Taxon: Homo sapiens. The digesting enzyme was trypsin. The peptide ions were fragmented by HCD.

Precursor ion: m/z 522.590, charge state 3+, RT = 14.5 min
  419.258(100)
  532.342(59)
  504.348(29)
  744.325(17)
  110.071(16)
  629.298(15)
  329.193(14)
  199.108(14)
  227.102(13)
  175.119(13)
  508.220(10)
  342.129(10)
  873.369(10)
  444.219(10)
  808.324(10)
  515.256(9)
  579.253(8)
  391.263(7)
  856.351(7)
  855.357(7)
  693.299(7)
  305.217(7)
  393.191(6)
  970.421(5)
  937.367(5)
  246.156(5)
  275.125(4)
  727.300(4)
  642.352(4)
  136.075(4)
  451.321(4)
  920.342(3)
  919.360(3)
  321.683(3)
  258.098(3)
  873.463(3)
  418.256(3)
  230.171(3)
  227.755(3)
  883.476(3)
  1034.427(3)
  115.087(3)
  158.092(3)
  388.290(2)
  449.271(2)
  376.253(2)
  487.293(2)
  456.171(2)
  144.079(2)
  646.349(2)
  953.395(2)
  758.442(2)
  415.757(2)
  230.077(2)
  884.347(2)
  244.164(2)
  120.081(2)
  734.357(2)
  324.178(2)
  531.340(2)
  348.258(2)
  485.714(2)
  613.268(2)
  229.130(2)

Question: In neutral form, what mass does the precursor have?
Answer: Neutral mass: 1564.748 Da; formula: (m/z − 1.00728) × 3.

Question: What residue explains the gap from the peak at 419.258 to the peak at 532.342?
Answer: Gap 113.084: leucine or isoleucine (L/I), residue mass 113.084.

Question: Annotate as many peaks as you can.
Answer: b1 (419.258) | b2 (532.342) | a2 (504.348) | y7-CH4SO (744.325) | y6-CH4SO (629.298) | y3-CH4SO (329.193) | PE-CO internal (199.108) | PE internal (227.102) | y1 (175.119) | y4 (508.220) | PED internal (342.129) | y8-CH4SO (873.369) | y4-CH4SO (444.219) | y7 (808.324) | y5-CH4SO (515.256) | y5 (579.253) | a1 (391.263) | y6 (693.299) | cleaved tag (305.217) | y3 (393.191) | y9-CH4SO (970.421) | y8 (937.367) | y2 (246.156) | y8-NH3 (920.342) | y8-H2O (919.360) | b5 (873.463) | y9 (1034.427) | y1-NH3 (158.092) | PEDN internal (456.171) | b4 (758.442) | DN internal (230.077) | y2-NH3 (229.130)

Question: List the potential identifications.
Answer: [TMTpro]-NIPEDNADM[Oxidation]AR [99%]

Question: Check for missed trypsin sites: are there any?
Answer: Count: 0.